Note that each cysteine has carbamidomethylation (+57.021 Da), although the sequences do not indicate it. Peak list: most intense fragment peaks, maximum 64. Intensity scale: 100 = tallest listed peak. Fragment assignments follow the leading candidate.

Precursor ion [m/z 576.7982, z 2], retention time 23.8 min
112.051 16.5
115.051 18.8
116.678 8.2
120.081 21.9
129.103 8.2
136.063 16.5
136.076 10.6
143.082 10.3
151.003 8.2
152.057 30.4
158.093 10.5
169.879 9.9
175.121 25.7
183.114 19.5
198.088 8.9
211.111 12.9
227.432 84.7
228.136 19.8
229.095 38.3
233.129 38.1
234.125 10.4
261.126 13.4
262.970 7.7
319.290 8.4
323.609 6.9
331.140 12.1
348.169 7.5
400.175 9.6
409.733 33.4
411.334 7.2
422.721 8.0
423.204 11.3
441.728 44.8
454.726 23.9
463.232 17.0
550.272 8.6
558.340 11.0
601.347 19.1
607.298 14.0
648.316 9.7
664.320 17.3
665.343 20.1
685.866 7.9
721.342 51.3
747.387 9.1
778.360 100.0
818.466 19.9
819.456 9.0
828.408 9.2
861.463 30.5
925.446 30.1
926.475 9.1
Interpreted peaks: {"175.121": "y1 +R", "423.204": "y3 +TM[+15.9949]", "665.343": "y5 +AK[+43.0058]", "828.408": "y6 +Y", "463.232": "y7^2 +P", "228.136": "b2 +LN", "158.093": "y1-NH3", "601.347": "y5-CH4SO", "648.316": "y5-NH3", "861.463": "y7-CH4SO", "454.726": "y7-NH3^2", "211.111": "b2-NH3", "136.076": "Y immonium"}
Interpretation: LNPYAK[+43.0058]TM[+15.9949]R
Confidence: 85%
Alternative assignments: none
Mods: carbamylation on K6 and oxidation on M8
Calculated monoisotopic mass: 1151.5757 Da
Share of listed intensity explained: 22%
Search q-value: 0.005
Source protein: Large ribosomal subunit protein uL4 (RPL4, P36578)
Protein positions: 328-336
Organism: Homo sapiens
Measured neutral mass: 1151.582 Da

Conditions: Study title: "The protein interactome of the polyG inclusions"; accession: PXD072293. The origin of the sample is Homo sapiens. Recorded for this sample: strain: HEK293T; material: cells; genotype: nuclear polyG-EGFP overexpression; treatment: transfection with polyG-EGFP plasmid; time: 48 hours post transfection; extract: purified sarcosyl-insoluble inclusion fraction. Protease: trypsin. Fragmentation: HCD; instrument: timsTOF Pro.